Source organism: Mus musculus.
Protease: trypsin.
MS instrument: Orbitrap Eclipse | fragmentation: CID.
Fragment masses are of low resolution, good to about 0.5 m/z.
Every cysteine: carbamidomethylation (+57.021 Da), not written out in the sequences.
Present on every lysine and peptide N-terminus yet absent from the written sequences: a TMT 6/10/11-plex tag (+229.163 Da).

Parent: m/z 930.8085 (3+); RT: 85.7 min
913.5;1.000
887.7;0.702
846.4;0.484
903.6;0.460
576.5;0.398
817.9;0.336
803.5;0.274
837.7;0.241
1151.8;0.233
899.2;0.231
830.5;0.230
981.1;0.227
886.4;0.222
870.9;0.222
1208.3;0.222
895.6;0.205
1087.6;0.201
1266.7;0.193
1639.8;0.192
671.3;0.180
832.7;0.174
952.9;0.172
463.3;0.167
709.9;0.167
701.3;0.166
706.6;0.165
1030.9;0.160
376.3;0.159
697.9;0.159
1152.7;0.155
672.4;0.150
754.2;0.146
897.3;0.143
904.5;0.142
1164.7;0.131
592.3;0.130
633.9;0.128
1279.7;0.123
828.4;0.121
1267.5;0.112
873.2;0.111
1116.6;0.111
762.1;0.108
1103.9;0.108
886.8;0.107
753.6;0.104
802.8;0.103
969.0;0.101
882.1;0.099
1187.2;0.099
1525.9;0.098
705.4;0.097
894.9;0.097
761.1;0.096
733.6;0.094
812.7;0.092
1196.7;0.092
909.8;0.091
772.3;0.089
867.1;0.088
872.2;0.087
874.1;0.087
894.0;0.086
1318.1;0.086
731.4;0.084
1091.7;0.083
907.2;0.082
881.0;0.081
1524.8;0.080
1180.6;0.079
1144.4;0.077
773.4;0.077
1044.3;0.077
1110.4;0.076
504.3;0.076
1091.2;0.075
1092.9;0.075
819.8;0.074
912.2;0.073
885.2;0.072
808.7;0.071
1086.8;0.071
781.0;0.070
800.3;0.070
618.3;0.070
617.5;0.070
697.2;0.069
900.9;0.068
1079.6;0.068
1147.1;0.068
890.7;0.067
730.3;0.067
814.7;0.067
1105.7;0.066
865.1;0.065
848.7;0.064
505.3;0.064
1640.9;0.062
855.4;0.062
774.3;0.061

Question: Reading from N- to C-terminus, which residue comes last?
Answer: Lysine (K).

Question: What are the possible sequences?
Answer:
1. LQETPDPWQSLDPFDSLESK (99%)

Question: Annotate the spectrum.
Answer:
y1 +K 376.3
y2 +S 463.3
y3 +E 592.3
y4 +L 705.4
y8++ 576.5
y9 +D 1266.7
y9++ 633.9
b6 913.5
b8 +PW 1196.7
b10++ +QS 706.6
b11 +L 1524.8
b12 +D 1639.8
b18++ 1164.7
b19++ +S 1208.3
y13-H2O++ 882.1
b17-H2O++ 1091.2
y9 iso1 1267.5
b12 iso1 1640.9

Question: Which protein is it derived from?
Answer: Condensin-2 complex subunit H2 (Ncaph2, Q8BSP2), residues 302 to 321.

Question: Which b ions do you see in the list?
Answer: b6, b8, b10, b11, b12, b18 and b19.

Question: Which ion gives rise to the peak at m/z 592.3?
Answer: Peak at m/z 592.3, assigned y3: the last 3 residues (ESK), charge 1+.

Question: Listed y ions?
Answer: y1, y2, y3, y4, y8 and y9.